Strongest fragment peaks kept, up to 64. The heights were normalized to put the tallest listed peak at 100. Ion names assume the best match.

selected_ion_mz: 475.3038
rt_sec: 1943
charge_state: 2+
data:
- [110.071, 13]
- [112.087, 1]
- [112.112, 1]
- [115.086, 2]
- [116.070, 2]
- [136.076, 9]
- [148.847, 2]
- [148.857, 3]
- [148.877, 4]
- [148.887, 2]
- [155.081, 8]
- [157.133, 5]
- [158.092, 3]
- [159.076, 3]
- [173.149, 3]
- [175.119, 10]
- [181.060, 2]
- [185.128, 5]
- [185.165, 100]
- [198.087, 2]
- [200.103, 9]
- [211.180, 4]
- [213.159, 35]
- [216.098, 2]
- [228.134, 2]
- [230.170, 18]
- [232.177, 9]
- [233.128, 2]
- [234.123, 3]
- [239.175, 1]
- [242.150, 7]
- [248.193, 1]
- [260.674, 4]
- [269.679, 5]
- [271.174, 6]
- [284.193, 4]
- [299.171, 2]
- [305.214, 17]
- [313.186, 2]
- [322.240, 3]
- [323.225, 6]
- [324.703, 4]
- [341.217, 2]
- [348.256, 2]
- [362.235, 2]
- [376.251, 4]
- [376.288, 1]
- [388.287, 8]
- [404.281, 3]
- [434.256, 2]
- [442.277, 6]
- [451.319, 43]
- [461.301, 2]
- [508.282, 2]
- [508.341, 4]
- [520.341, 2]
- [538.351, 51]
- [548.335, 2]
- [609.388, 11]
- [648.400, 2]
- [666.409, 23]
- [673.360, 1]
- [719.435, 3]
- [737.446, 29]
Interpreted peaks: y1 +K[+304.2071] = 451.319, y2 +S = 538.351, y3 +A = 609.388, y4 +G = 666.409, y5 +A = 737.446, b2 +VI = 213.159, b3 +A = 284.193, b4 +G = 341.217, y2-18 = 520.341, y4-18 = 648.400, y4-18(2+) = 324.703, y5-18 = 719.435, a2 = 185.165, int IA-28 = 157.133, int AS = 159.076, int IA = 185.128, int GAS-18 = 198.087, int AGA = 200.103, int GAS = 216.098, int IAG = 242.150, int IAGA = 313.186, tag ion = 305.214
Top hit: VIAGASK[+304.2071] [95%]
PTMs: a TMTpro tag on K7 | Elemental formula: C36[13C]7H77N9[15N]2O12 | Calculated mass: 948.5929 Da | Protein: Thyroid hormone receptor-associated protein 3 (Thrap3, Q569Z6) | Order taken from the database: V1-I2

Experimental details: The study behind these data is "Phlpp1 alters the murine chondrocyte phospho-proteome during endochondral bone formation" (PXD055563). Biological source: Mus musculus. Experimental condition: material: chondrocytes; extract: total protein (unenriched); fraction: 04. Protease used: trypsin. Acquisition was done on Orbitrap Fusion Lumos.